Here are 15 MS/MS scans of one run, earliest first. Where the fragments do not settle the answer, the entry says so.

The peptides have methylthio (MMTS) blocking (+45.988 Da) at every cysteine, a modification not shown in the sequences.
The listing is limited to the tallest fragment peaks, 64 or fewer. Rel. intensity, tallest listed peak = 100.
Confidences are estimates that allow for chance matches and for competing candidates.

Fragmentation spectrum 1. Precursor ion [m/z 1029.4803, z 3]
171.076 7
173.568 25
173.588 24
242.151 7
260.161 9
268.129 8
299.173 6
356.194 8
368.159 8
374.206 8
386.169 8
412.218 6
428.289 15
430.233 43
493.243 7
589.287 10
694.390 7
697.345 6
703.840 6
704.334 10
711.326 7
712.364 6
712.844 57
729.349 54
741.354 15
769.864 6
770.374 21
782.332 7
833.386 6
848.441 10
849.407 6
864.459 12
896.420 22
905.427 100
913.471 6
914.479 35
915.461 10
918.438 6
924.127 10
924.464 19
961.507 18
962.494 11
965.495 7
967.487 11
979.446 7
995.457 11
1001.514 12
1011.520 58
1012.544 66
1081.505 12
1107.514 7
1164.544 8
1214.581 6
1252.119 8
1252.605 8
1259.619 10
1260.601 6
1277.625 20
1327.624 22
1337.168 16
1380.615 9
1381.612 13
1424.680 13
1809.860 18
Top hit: GDSGPP[+15.9949]GPQGLQGIP[+15.9949]GTGGPP[+15.9949]GENGKP[+15.9949]GEP[+15.9949]GP[+15.9949]K, 0.35
Annotation: 171.076 = int. P[+15.9949]G, 242.151 = y2-18, 260.161 = y2, 268.129 = int. GPP[+15.9949], 299.173 = y3-18, 356.194 = int. GLQG, 386.169 = int. P[+15.9949]GTGG, 430.233 = y4, 493.243 = int. PP[+15.9949]GPQ, 703.840 = y14-18^2, 704.334 = y14-17^2, 712.844 = y14^2, 729.349 = y7, 741.354 = y15^2, 769.864 = y16^2, 896.420 = y19-18^2, 905.427 = y19^2, 914.479 = y9, 979.446 = b11, 1107.514 = b12, 1164.544 = b13, 1214.581 = y12, 1252.119 = y26^2, 1259.619 = b14-18, 1260.601 = b14-17, 1277.625 = b14, 1327.624 = y13, 1337.168 = y28^2, 1424.680 = y14, 1809.860 = y19

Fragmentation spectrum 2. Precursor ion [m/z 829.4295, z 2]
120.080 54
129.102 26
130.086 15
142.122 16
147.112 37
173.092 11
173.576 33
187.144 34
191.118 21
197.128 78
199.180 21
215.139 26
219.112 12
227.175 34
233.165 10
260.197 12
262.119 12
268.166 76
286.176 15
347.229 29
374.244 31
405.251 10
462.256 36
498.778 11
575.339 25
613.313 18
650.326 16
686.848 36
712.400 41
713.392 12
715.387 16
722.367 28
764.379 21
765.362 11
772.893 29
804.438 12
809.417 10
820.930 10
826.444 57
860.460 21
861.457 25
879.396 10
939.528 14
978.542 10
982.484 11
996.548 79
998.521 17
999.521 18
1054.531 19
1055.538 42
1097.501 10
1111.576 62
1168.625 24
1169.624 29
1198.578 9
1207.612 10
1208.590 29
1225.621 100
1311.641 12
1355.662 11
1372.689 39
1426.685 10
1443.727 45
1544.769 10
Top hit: ITAFNDGLNHLDSLK, 0.99
Annotation: 120.080 = imm(F), 129.102 = y1-18, 130.086 = y1-17, 147.112 = y1, 173.092 = int. TA, 187.144 = a2, 191.118 = int. AF-28, 197.128 = b2-18, 215.139 = b2, 219.112 = int. AF, 260.197 = y2, 262.119 = int. FN, 268.166 = b3-18, 286.176 = b3, 347.229 = y3, 462.256 = y4, 498.778 = y9^2, 575.339 = y5, 613.313 = y11^2, 686.848 = y12^2, 712.400 = y6, 722.367 = y13^2, 764.379 = y14-17^2, 772.893 = y14^2, 809.417 = y7-17, 826.444 = y7, 939.528 = y8, 978.542 = y9-18, 996.548 = y9, 1111.576 = y10, 1207.612 = y11-18, 1208.590 = y11-17, 1225.621 = y11, 1311.641 = b12, 1355.662 = y12-17, 1372.689 = y12, 1443.727 = y13, 1544.769 = y14

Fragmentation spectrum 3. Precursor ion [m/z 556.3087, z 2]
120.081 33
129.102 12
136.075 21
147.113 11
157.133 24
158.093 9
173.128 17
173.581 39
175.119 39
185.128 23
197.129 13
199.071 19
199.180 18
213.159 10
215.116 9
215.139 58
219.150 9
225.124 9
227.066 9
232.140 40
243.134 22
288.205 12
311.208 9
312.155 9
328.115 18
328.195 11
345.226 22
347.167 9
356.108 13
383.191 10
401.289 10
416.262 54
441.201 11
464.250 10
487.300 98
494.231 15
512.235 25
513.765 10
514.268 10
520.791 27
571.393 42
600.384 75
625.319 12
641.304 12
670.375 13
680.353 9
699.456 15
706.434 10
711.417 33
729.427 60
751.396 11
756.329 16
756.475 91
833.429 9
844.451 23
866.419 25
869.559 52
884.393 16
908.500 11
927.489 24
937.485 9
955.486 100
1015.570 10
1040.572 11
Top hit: ALT[-18.0106]DELAALGR, 0.90
Annotation: 157.133 = a2, 158.093 = y1-17, 175.119 = y1, 185.128 = b2, 197.129 = int. LT[-18.0106], 199.071 = int. T[-18.0106]D, 215.116 = y2-17, 215.139 = int. EL-28, 225.124 = int. EL-18, 232.140 = y2, 243.134 = int. EL, 312.155 = int. LT[-18.0106]D, 328.115 = int. T[-18.0106]DE, 328.195 = y3-17, 345.226 = y3, 383.191 = b4, 416.262 = y4, 441.201 = int. LT[-18.0106]DE, 464.250 = y9^2, 487.300 = y5, 494.231 = b5-18, 512.235 = b5, 520.791 = y10^2, 600.384 = y6, 625.319 = b6, 711.417 = y7-18, 729.427 = y7, 844.451 = y8, 927.489 = y9, 1040.572 = y10

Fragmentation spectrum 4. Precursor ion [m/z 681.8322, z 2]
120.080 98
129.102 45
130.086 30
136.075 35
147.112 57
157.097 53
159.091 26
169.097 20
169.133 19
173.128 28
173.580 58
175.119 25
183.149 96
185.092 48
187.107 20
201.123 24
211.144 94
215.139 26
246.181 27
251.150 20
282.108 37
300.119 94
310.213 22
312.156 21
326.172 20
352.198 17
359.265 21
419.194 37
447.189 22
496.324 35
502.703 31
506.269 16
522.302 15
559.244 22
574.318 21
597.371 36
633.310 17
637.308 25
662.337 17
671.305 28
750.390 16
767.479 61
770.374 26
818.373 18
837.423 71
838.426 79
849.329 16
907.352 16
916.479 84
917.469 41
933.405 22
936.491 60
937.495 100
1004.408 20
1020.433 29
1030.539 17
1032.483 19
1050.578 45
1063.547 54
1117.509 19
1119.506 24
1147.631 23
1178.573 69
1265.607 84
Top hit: PSDFCGLTHLVK, 0.99
Annotation: 120.080 = imm(F), 129.102 = y1-18, 130.086 = y1-17, 147.112 = y1, 157.097 = a2, 185.092 = b2, 215.139 = int. LT, 246.181 = y2, 251.150 = int. HL, 282.108 = b3-18, 300.119 = b3, 352.198 = int. LTH, 359.265 = y3, 419.194 = a4, 447.189 = b4, 496.324 = y4, 502.703 = b9^2, 559.244 = b10^2, 597.371 = y5, 633.310 = y11^2, 767.479 = y7, 849.329 = b8-18, 916.479 = y8, 1004.408 = b9, 1063.547 = y9, 1178.573 = y10, 1265.607 = y11

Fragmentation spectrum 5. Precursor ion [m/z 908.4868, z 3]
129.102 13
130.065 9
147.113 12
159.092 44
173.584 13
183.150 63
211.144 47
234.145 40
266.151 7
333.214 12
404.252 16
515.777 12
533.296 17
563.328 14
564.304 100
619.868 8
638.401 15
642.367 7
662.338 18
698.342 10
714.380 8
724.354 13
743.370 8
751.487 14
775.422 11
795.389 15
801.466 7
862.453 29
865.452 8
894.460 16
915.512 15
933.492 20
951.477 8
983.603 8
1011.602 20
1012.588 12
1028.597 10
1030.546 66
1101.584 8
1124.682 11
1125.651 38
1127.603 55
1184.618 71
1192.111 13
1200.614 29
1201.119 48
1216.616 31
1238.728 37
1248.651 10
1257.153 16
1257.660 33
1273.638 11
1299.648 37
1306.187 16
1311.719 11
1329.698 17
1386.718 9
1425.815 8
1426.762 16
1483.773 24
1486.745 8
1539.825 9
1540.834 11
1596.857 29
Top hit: IPIGTLRPYLNWN[+0.9840]GPPASLEEAVSK, 0.99
Annotation: 129.102 = y1-18, 147.113 = y1, 159.092 = imm(W), 183.150 = a2, 211.144 = b2, 234.145 = y2, 266.151 = int. PPA, 333.214 = y3, 404.252 = y4, 515.777 = y10^2, 533.296 = y5, 564.304 = y11^2, 619.868 = b11^2, 638.401 = int. PIGTLR, 662.338 = y6, 743.370 = y14^2, 751.487 = b7, 775.422 = y7, 862.453 = y8, 933.492 = y9, 983.603 = a9, 1011.602 = b9, 1030.546 = y10, 1124.682 = b10, 1127.603 = y11, 1184.618 = y12, 1192.111 = y22-17^2, 1200.614 = y22^2, 1201.119 = y22^2+i, 1238.728 = b11, 1248.651 = y23-17^2, 1257.153 = y23^2, 1257.660 = y23^2+i, 1299.648 = y13, 1539.825 = b13, 1540.834 = b13+i, 1596.857 = b14

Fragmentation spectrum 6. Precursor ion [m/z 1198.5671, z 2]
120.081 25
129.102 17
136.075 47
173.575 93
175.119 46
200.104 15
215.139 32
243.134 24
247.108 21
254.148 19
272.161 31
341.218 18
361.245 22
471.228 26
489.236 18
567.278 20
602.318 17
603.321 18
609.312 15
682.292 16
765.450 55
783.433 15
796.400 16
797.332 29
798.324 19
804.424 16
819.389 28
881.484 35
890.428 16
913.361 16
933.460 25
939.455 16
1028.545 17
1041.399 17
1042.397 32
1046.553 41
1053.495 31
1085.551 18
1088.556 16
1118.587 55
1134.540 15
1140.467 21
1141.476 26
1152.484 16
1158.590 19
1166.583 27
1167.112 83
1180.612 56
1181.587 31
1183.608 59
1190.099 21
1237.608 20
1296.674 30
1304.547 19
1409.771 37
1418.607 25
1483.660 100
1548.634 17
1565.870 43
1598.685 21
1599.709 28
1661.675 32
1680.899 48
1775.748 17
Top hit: AVTLQGNLDPCALYASEEEIGR at M+1, 0.90
Annotation: 136.075 = imm(Y), 175.119 = y1, 254.148 = b3-18, 272.161 = b3, 603.321 = y5, 819.389 = y7, 890.428 = y8, 1053.495 = y9, 1166.583 = y10, 1237.608 = y11, 1483.660 = y13, 1598.685 = y14

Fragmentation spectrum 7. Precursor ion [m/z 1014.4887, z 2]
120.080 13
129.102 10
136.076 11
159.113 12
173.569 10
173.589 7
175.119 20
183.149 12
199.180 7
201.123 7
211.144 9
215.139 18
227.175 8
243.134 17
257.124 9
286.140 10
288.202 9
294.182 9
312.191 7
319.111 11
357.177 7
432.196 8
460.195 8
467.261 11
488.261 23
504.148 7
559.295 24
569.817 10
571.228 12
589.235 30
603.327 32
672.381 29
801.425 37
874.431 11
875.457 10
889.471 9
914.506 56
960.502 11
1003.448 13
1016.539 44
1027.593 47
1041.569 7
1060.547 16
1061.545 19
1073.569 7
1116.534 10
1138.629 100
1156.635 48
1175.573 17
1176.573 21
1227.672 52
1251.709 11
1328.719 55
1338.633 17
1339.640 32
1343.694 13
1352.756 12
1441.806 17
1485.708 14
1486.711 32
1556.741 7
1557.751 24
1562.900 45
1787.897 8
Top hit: SVNGLAFYDWEN[+0.9840]TELIR, 0.85
Annotation: 120.080 = imm(F), 136.076 = imm(Y), 875.457 = y7, 1061.545 = y8, 1176.573 = y9, 1339.640 = y10, 1486.711 = y11, 1557.751 = y12

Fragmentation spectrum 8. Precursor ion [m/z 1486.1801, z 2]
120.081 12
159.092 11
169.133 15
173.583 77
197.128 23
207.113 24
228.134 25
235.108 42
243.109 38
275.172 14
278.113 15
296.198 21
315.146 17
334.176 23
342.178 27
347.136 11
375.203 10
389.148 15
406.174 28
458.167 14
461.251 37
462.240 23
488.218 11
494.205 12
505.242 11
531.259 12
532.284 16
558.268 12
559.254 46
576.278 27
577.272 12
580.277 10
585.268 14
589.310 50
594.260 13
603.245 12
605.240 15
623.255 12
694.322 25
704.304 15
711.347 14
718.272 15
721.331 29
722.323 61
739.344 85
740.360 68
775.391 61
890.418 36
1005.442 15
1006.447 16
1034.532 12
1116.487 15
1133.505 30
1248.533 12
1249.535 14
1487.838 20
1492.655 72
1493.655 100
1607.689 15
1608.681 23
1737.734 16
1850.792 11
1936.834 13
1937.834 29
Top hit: SFVQNYPVVSIEDPFDQDDWGAWQK at M+1, 0.85
Annotation: 120.081 = imm(F), 159.092 = imm(W), 169.133 = int. PV-28, 197.128 = int. PV, 207.113 = a2, 228.134 = int. VQ, 235.108 = b2, 243.109 = int. QN, 275.172 = y2, 278.113 = int. NY, 296.198 = int. PVV, 315.146 = int. WQ, 334.176 = b3, 342.178 = int. VQN, 375.203 = int. FVQ, 406.174 = int. QNY, 461.251 = y3, 462.240 = b4, 488.218 = int. PFDQ, 505.242 = int. VQNY, 532.284 = y4, 558.268 = b5-18, 559.254 = b5-17, 576.278 = b5, 589.310 = y5, 603.245 = int. PFDQD, 711.347 = a6, 718.272 = int. PFDQDD, 721.331 = b6-18, 722.323 = b6-17, 739.344 = b6, 775.391 = y6, 890.418 = y7, 1005.442 = y8, 1006.447 = y8+i, 1034.532 = b9, 1116.487 = y9-17, 1133.505 = y9, 1248.533 = y10, 1249.535 = y10+i, 1492.655 = y12, 1493.655 = y12+i, 1607.689 = y13, 1608.681 = y13+i, 1936.834 = y16, 1937.834 = y16+i

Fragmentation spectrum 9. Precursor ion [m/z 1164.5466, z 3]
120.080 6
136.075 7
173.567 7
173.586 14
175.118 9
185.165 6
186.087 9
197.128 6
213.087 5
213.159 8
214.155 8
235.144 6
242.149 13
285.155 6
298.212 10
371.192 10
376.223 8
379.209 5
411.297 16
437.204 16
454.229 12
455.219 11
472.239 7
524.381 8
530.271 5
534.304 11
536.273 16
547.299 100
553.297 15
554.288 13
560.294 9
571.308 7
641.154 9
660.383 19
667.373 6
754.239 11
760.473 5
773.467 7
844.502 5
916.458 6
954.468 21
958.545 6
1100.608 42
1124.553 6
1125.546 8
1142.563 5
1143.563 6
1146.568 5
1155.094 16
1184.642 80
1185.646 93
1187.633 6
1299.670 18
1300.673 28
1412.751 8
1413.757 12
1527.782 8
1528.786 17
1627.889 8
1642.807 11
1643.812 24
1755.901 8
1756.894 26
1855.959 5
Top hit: LVYVCDPVMGDKWN[+0.9840]GEGSMYVPQDLLPVYR at M+1, 0.55
Annotation: 136.075 = imm(Y), 175.118 = y1, 185.165 = a2, 213.159 = b2, 376.223 = b3, 534.304 = y4, 760.473 = y6, 1100.608 = y9

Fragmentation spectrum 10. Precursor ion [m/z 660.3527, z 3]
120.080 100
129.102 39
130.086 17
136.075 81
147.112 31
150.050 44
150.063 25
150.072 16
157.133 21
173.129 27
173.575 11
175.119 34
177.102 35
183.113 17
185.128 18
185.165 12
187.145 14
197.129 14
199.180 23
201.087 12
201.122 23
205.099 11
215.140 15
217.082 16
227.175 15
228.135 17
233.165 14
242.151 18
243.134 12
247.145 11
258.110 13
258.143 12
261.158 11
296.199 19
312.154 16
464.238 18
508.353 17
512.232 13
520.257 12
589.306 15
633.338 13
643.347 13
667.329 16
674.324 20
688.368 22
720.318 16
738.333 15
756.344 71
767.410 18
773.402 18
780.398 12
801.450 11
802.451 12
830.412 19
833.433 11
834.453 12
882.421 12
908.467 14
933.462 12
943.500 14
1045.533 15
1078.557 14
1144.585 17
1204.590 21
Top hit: LAEQFVLLN[-17.0265]LVYETTDK, 0.70
Annotation: 120.080 = imm(F), 129.102 = y1-18, 130.086 = y1-17, 136.075 = imm(Y), 147.112 = y1, 157.133 = a2, 185.128 = b2, 464.238 = y4, 589.306 = b5, 688.368 = b6, 738.333 = y6-18, 756.344 = y6, 801.450 = b7, 802.451 = b7+i, 833.433 = y14^2, 933.462 = y16^2

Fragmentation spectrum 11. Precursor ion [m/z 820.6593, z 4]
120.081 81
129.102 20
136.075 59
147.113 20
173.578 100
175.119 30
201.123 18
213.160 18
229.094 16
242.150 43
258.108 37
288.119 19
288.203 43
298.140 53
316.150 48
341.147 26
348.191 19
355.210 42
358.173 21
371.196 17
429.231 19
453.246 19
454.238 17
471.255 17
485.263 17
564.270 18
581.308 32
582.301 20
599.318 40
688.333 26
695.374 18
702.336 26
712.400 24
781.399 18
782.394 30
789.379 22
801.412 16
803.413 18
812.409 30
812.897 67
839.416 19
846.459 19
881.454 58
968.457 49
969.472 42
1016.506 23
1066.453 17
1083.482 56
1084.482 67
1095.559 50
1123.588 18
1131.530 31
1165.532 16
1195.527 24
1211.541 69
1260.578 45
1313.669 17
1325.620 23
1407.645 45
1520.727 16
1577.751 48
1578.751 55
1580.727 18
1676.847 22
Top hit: QSAAIGALQEASEAYLVGLFEDTNLCAIHAK, 0.90
Annotation: 120.081 = imm(F), 129.102 = y1-18, 136.075 = imm(Y), 147.113 = y1, 201.123 = y2-17, 242.150 = int. AIG, 288.119 = int. EAS, 341.147 = b4-17, 348.191 = int. AYL, 355.210 = y3, 358.173 = b4, 371.196 = int. LQE, 453.246 = b5-18, 471.255 = b5, 581.308 = b7-18, 599.318 = b7, 688.333 = y6, 695.374 = b8-17, 712.400 = b8, 789.379 = y14^2, 801.412 = y7, 1016.506 = y9, 1131.530 = y10, 1260.578 = y11, 1407.645 = y12, 1520.727 = y13, 1577.751 = y14, 1578.751 = y14+i

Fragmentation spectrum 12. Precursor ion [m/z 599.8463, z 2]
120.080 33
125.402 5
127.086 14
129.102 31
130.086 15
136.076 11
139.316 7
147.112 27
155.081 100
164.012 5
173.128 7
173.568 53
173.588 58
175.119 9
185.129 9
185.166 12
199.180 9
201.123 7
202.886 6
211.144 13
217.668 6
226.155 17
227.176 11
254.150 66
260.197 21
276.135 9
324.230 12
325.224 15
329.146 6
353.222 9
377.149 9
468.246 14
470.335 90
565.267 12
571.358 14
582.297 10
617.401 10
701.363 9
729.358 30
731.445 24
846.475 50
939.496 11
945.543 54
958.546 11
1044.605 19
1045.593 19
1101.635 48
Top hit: PGVVDNFPLLK, 0.99
Annotation: 120.080 = imm(F), 127.086 = a2, 129.102 = y1-18, 130.086 = y1-17, 147.112 = y1, 155.081 = b2, 199.180 = int. LL-28, 211.144 = int. PL, 226.155 = a3, 227.176 = int. LL, 254.150 = b3, 260.197 = y2, 324.230 = int. PLL, 325.224 = a4, 329.146 = int. VDN, 353.222 = b4, 377.149 = int. DNF, 468.246 = b5, 470.335 = y4, 565.267 = b6-17, 582.297 = b6, 617.401 = y5, 701.363 = a7, 729.358 = b7, 731.445 = y6, 846.475 = y7, 939.496 = b9, 945.543 = y8, 1044.605 = y9, 1101.635 = y10

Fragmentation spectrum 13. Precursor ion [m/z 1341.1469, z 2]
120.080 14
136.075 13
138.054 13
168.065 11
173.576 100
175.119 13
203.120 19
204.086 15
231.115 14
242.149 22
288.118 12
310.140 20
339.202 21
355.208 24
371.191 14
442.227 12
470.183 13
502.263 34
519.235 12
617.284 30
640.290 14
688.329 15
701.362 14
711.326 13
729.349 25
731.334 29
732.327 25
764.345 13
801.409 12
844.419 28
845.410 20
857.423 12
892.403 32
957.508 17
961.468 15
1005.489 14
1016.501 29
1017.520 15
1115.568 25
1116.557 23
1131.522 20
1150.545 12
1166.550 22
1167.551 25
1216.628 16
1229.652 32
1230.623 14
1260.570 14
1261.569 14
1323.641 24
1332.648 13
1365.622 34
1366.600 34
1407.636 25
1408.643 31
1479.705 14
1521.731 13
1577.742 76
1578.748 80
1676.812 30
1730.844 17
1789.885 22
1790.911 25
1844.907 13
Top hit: LQEASEAYLVGLFEDTNLCAIHAK, 0.99
Annotation: 120.080 = imm(F), 136.075 = imm(Y), 242.149 = b2, 288.118 = int. EAS, 355.208 = y3, 371.191 = b3, 442.227 = b4, 640.290 = b6-18, 688.329 = y6, 711.326 = b7-18, 729.349 = b7, 801.409 = y7, 892.403 = b8, 1005.489 = b9, 1016.501 = y9, 1131.522 = y10, 1260.570 = y11, 1261.569 = y11+i, 1332.648 = prec-17^2, 1407.636 = y12, 1408.643 = y12+i, 1577.742 = y14, 1578.748 = y14+i, 1676.812 = y15, 1789.885 = y16

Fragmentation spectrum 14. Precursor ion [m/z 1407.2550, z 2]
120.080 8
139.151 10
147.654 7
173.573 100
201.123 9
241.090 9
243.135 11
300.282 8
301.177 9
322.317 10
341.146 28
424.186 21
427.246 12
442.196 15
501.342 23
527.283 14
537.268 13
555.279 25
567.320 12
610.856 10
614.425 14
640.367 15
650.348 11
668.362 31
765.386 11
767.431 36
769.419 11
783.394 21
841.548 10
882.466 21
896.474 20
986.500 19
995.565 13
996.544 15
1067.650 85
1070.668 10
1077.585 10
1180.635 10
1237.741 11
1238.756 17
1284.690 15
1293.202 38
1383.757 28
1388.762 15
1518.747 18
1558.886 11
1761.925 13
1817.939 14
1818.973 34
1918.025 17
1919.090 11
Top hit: DIPN[+0.9840]GATLLVGGFGLCGIPENLIGALLK at M+1, 0.90
Annotation: 120.080 = imm(F), 201.123 = a2, 341.146 = int. PEN, 442.196 = int. PN[+0.9840]GAT, 501.342 = y5, 555.279 = int. PN[+0.9840]GATL, 614.425 = y6, 765.386 = b8-18, 783.394 = b8, 841.548 = y8, 896.474 = b9, 1067.650 = y10, 1237.741 = y12, 1817.939 = y18

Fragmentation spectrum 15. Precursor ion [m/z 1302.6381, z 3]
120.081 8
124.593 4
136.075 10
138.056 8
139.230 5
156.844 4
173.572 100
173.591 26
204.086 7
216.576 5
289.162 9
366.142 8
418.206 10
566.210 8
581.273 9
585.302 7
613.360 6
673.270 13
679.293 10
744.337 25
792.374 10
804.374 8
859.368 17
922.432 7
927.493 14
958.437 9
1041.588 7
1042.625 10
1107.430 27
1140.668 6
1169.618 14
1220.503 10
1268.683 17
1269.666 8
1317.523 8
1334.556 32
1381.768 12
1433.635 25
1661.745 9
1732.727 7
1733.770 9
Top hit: ITQSLQQQLEVISGYEELLADIVNLCVDYYENR at M+1, 0.90
Annotation: 136.075 = imm(Y), 289.162 = y2, 418.206 = y3, 581.273 = y4, 744.337 = y5, 859.368 = y6, 927.493 = b8, 958.437 = y7, 1107.430 = y8, 1169.618 = b10, 1220.503 = y9, 1268.683 = b11, 1317.523 = y10-17, 1334.556 = y10, 1381.768 = b12, 1433.635 = y11, 1661.745 = y13

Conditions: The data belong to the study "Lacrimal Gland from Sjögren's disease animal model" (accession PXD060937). Sample organism: Mus musculus. Experimental condition: material: lacrimal gland; strain: NOR/LtJ (NOD-derived); health: Sjögren's disease model (dry eye); time: 38 weeks of age; extract: urea lysate, S-Trap tryptic digest. Protein cleavage by trypsin. These are HCD spectra acquired on Orbitrap Fusion ETD.